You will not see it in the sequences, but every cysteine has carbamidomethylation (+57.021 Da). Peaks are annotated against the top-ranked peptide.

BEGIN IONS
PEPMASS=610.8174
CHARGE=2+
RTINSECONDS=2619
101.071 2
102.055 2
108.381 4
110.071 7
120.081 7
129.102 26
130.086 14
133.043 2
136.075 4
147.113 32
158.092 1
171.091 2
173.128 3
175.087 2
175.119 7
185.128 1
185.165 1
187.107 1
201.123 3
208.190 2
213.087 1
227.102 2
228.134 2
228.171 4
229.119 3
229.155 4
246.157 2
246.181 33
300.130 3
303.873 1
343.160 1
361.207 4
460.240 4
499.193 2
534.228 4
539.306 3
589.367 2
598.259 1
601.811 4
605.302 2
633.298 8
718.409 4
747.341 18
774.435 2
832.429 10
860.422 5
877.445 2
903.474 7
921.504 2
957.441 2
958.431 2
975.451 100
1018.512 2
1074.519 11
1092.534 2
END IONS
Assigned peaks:
120.081: F immonium
129.102: y1-18
130.086: y1-17
147.113: y1
187.107: internal SV
201.123: internal LD-28
228.134: internal NL
228.171: y2-18
229.119: internal LD
229.155: y2-17
246.181: y2
300.130: b2
343.160: internal NLD
361.207: y3
534.228: b4
539.306: y9^2
601.811: precursor-18^2
605.302: a5
633.298: b5
747.341: b6
774.435: y7
832.429: a7
860.422: b7
921.504: y8
957.441: b8-18
958.431: b8-17
975.451: b8
1074.519: b9
Best candidate: (fo)-DRFSVNLDVK
Chance of being right: 85%
Other candidates: other (15%)
Modified residues: formylation on the N-terminus
Chemical formula: C53H85N15O18
Calculated monoisotopic mass: 1219.6197 Da
Bond coverage: 9 of 9
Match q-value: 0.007
Source protein: Alpha-crystallin B chain (CRYAB, P02511)
Residues: 73-82
Organism: Homo sapiens
Observed mass: 1219.620 Da

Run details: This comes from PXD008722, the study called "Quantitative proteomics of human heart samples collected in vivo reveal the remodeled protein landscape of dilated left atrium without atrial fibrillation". In terms of species, the sample is from Homo sapiens. Cleaved with trypsin. Fragmentation: HCD; instrument: Q Exactive.